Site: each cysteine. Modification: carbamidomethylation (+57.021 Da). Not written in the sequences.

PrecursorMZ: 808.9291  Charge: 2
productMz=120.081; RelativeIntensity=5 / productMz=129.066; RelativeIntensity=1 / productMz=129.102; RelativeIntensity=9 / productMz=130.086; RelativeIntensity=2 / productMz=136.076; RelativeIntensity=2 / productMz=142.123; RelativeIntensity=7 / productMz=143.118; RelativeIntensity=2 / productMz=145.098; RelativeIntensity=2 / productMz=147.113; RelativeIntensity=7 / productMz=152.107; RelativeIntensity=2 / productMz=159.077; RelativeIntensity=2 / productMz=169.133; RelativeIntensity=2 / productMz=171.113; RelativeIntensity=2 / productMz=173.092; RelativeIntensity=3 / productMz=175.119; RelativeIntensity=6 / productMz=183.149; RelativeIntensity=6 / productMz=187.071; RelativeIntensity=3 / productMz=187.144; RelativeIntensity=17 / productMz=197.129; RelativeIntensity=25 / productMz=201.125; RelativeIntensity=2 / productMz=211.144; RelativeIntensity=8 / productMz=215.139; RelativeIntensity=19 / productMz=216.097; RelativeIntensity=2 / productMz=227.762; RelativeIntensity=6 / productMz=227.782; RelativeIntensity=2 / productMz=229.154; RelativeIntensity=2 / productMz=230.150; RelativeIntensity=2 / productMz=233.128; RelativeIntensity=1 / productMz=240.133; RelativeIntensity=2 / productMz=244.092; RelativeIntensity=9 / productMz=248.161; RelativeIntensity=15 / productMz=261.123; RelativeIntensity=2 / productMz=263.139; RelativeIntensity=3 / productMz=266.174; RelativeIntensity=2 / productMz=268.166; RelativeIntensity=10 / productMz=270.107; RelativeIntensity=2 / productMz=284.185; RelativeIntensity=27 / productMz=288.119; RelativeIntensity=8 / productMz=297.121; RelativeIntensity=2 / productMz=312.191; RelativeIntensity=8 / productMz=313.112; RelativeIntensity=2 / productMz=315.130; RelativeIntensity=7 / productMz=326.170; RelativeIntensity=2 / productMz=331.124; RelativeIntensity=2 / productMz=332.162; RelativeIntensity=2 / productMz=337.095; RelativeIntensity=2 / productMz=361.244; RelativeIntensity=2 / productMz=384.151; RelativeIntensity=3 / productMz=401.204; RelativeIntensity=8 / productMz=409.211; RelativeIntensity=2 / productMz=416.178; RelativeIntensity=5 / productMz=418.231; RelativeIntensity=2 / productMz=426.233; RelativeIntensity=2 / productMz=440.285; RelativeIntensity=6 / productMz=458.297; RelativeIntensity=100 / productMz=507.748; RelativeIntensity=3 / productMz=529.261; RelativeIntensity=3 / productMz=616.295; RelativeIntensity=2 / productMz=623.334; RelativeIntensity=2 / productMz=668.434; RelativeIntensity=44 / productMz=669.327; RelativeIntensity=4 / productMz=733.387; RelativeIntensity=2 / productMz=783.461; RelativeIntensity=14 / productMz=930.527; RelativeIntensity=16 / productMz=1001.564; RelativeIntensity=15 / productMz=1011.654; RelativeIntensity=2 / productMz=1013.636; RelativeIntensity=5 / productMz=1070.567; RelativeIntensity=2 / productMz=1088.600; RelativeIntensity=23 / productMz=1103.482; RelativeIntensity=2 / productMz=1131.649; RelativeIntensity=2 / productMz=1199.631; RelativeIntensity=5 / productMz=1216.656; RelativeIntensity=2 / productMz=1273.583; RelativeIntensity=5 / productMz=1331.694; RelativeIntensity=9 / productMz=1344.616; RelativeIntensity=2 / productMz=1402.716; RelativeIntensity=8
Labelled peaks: y1 at 147.113; y2 at 248.161; y3 at 361.244; y4 at 458.297; y6 at 668.434; y7 at 783.461; y8 at 930.527; y9 at 1001.564; y10 at 1088.600; y11 at 1216.656; y12 at 1331.694; y13 at 1402.716; b2 at 215.139; b4 at 401.204; b5 at 529.261; b6 at 616.295; y1-H2O at 129.102; y1-NH3 at 130.086; y2-H2O at 230.150; y4-H2O at 440.285; y11-NH3 at 1199.631; b2-H2O at 197.129; b3-H2O at 268.166; b7-H2O at 669.327; a2 at 187.144; internal-TA-CO at 145.098; internal-SA at 159.077; internal-TA at 173.092; internal-PI-CO at 183.149; internal-AD at 187.071; internal-PI at 211.144; internal-QS at 216.097; internal-DQ at 244.092; internal-TAD-H2O at 270.107; internal-TAD at 288.119; internal-PLT at 312.191; internal-DQS-H2O at 313.112; internal-ADQ at 315.130; internal-DPI at 326.170; internal-DQS at 331.124; internal-TADQ at 416.178; imm(F) at 120.081
Plausible peptides:
* LTADQSAFDPIPLTK, very strong
PTMs: none
Chemical formula: C73H117N17O24
Precursor mass error: -1.3 ppm
Explained intensity: 80%
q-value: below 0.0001
Organism: Myxococcus xanthus
Neutral mass: 1615.844 Da

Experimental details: Biological source: Myxococcus xanthus DK 1622. Experimental condition: strain: DK1622 derivative. The digestion used trypsin. Instrument used: Q Exactive.